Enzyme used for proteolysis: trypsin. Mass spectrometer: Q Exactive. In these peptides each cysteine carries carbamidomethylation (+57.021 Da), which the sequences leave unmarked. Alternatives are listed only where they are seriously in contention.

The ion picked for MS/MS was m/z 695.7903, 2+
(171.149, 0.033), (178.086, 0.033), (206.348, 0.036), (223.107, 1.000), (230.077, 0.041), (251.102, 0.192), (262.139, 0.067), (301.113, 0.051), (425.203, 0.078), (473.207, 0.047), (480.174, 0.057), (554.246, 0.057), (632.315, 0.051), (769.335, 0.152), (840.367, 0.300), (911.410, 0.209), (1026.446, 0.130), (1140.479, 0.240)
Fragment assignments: 262.139 [y2] | 425.203 [y3] | 554.246 [y4] | 769.335 [y6] | 840.367 [y7] | 911.410 [y8] | 1026.446 [y9] | 1140.479 [y10] | 251.102 [b2] | 480.174 [b4] | 223.107 [a2] | 230.077 [int(ND)] | 301.113 [int(NDA)]
Match: SYNDAATNEYDK
Assignment confidence: high
Mods: none; Chemical formula: C58H83N15O25; Calculated monoisotopic mass: 1389.5685 Da; Backbone bonds with an ion: 8 of 11; Measured neutral mass: 1389.566 Da; Residues whose order the peaks leave open: S1-Y2, T7-N8, D11-K12